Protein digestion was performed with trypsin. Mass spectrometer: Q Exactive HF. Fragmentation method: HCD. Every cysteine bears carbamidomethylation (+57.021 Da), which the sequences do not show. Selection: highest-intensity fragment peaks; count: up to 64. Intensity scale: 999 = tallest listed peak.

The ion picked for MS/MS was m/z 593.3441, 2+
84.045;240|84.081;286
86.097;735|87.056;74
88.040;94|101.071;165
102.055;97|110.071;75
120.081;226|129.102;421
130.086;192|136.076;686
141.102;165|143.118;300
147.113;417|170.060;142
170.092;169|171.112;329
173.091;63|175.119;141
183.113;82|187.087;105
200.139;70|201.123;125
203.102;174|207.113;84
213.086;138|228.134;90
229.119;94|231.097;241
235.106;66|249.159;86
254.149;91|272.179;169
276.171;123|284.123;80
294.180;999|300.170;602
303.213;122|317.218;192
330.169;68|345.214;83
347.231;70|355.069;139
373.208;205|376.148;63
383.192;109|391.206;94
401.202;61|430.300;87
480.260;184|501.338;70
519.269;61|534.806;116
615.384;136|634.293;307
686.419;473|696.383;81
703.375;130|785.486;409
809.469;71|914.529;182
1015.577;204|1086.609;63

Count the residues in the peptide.
Residue count: 12.

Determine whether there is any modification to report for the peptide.
Nope.

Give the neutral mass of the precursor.
Evaluating 2 × (m/z − 1.00728) gives 1184.674 Da.

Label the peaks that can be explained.
y1 +K: 147.113
y3 +GL: 317.218
y4 +I: 430.300
y5 +A: 501.338
y6 +N: 615.384
y7 +A: 686.419
y8 +V: 785.486
y9 +E: 914.529
y10 +T: 1015.577
y11 +A: 1086.609
b2 +VA: 171.112
b4 +TE: 401.202
y1-H2O: 129.102
y1-NH3: 130.086
y11-H2O++: 534.806
b3-H2O: 254.149
b4-H2O: 383.192
a2: 143.118
a4: 373.208
imm. E-H2O: 84.045
imm. K-NH3: 84.081
imm. L/I: 86.097
imm. N: 87.056
imm. E: 102.055

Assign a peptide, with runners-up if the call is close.
VATEVANAIGLK
Probability: 99%
Next best: none found

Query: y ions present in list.
y1, y3, y4, y5, y6, y7, y8, y9, y10 and y11.